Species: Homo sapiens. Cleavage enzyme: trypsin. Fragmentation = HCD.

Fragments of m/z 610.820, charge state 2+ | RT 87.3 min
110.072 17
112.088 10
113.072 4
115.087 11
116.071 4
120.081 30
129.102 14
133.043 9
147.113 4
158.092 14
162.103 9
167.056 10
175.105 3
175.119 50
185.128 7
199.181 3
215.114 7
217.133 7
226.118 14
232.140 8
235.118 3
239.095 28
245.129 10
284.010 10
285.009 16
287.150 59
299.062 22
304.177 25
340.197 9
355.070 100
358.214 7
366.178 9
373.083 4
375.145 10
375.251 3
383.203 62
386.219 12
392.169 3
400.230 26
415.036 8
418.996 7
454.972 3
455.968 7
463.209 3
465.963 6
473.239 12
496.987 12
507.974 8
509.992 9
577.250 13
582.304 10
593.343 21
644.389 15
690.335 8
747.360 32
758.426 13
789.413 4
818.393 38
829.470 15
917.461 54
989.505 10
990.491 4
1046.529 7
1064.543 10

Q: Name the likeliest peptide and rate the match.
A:
#1 FRVAGINAC[+57.0215]GR 0.99

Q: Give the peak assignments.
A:
| m/z | ion |
|---|---|
| 175.119 | y1 |
| 232.140 | y2 |
| 392.169 | y3 |
| 463.209 | y4 |
| 577.250 | y5 |
| 690.335 | y6 |
| 747.360 | y7 |
| 818.393 | y8 |
| 917.461 | y9 |
| 304.177 | b2 |
| 644.389 | b6 |
| 758.426 | b7 |
| 829.470 | b8 |
| 989.505 | b9 |
| 1046.529 | b10 |
| 158.092 | y1-NH3 |
| 215.114 | y2-NH3 |
| 375.145 | y3-NH3 |
| 287.150 | b2-NH3 |
| 386.219 | b3-NH3 |
| 375.251 | a3 |
| 112.088 | imm(R-NH3) |
| 120.081 | imm(F) |
| 133.043 | imm(C(cam)) |

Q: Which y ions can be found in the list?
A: y1, y2, y3, y4, y5, y6, y7, y8 and y9.

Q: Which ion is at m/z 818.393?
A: Assignment for m/z 818.393: y8, i.e. the last 8 residues (AGINACGR), charge 1+.

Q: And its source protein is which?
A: Host cell factor 1 (HCFC1, P51610), residues 1864 to 1874.